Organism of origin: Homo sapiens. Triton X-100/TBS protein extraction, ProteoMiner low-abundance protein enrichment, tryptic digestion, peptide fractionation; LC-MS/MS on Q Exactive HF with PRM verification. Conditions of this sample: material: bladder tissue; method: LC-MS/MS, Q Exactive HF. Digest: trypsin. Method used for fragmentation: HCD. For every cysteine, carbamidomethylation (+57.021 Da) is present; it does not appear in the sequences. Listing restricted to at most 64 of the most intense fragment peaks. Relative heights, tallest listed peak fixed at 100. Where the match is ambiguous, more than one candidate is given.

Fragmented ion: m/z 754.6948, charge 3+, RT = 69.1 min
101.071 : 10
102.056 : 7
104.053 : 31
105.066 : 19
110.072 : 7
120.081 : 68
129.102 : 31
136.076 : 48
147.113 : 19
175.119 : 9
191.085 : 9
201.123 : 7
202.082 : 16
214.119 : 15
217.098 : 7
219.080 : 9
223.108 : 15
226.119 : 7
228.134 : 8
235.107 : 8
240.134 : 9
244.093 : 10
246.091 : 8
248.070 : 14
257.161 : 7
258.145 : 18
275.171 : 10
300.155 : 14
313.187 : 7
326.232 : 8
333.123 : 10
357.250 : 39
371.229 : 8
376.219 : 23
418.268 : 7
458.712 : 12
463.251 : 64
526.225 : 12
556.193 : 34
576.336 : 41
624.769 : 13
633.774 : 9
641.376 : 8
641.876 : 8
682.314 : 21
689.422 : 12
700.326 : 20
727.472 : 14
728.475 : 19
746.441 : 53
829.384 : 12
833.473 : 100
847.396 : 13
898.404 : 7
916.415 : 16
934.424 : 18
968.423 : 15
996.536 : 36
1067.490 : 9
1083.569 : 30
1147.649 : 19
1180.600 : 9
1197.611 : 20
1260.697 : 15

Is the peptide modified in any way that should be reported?
The answer is no.

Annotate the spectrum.
y8 at 833.473; Imm-F at 120.081; y4 at 463.251; y7 at 746.441; Imm-Y at 136.076; y5 at 576.336; y9 at 996.536; Imm-M at 104.053; y1-H2O at 129.102; y10 at 1083.569; y3 at 376.219; b7-H2O at 682.314; y11 at 1197.611; b7 at 700.326; y1 at 147.113; b9 at 934.424; y2-NH3 at 258.145; b9-H2O at 916.415; internal NS at 202.082; b12-H2O++ at 624.769; b8 at 847.396; b9-H2O++ at 458.712; b8-H2O at 829.384; y6 at 689.422; b5-H2O at 526.225; y2 at 275.171; Imm-Q at 101.071; internal SMN at 333.123; internal SM-CO at 191.085; internal SM at 219.080; b12++ at 633.774; internal MN at 246.091; internal FS at 235.107; internal SGLI at 371.229; y2-H2O at 257.161; internal IS at 201.123; internal FS-H2O at 217.098; a1 at 102.056

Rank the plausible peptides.
EGNKDGVFSMNSYSGLISTQK, 99%

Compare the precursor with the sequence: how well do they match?
Against the calculated m/z of 754.6951, the error is -0.4 ppm.